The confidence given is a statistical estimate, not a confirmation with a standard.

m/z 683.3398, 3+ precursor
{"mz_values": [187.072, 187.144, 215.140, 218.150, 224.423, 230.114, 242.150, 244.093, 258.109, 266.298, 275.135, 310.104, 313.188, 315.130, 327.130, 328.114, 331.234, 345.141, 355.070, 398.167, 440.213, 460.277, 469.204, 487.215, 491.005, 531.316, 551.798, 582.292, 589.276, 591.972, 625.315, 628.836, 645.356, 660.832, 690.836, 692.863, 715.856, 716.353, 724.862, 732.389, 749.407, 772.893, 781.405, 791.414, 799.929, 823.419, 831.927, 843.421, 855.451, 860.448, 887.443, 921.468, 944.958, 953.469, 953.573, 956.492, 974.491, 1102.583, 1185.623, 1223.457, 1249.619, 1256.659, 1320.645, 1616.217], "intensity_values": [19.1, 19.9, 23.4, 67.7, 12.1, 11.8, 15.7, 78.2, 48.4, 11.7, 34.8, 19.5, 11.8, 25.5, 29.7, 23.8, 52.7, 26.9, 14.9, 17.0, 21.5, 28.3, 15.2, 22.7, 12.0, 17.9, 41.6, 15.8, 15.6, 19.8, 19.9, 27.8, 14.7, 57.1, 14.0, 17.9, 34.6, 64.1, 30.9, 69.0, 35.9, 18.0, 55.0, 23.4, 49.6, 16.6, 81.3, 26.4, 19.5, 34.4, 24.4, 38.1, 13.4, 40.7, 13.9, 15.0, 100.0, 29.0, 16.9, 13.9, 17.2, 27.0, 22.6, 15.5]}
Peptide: AADQTLQAM[Oxidation]KNQSNAELAK
Confidence: 0.99
Theoretical neutral mass: 2047.0004 Da
Precursor error: -1.4 ppm
Explained intensity: 82%
Bonds covered: 16 of 18
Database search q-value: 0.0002
Organism: Chlorobaculum tepidum
Neutral mass: 2046.998 Da
Assigned peaks: 218.150 is y2 | 331.234 is y3 | 460.277 is y4 | 531.316 is y5 | 645.356 is y6 | 732.389 is y7 | 860.448 is y8 | 974.491 is y9 | 1102.583 is y10 | 551.798 is y10++ | 1249.619 is y11 | 625.315 is y11++ | 660.832 is y12++ | 724.862 is y13++ | 781.405 is y14++ | 831.927 is y15++ | 953.469 is y17++ | 258.109 is b3 | 487.215 is b5 | 843.421 is y8-NH3 | 1185.623 is y11-CH4SO | 1256.659 is y12-CH4SO | 628.836 is y12-CH4SO++ | 692.863 is y13-CH4SO++ | 715.856 is y13-H2O++ | 716.353 is y13-NH3++ | 749.407 is y14-CH4SO++ | 772.893 is y14-NH3++ | 799.929 is y15-CH4SO++ | 823.419 is y15-NH3++ | 887.443 is y16-NH3++ | 921.468 is y17-CH4SO++ | 944.958 is y17-NH3++ | 469.204 is b5-H2O | 582.292 is b6-H2O | 230.114 is a3 | 187.072 is AD internal | 187.144 is TL-CO internal | 215.140 is TL internal | 242.150 is LQ internal | 244.093 is DQ internal | 313.188 is LQA internal | 315.130 is ADQ internal | 327.130 is DQT-H2O internal | 345.141 is DQT internal

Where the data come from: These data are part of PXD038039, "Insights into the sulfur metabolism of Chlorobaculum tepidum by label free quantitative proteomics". Sample organism: Chlorobaculum tepidum TLS. Sample conditions: material: extracellular sulfur globules; time: 40 hours post incubation. Digestion of the proteins employed trypsin. The fragments were produced by HCD.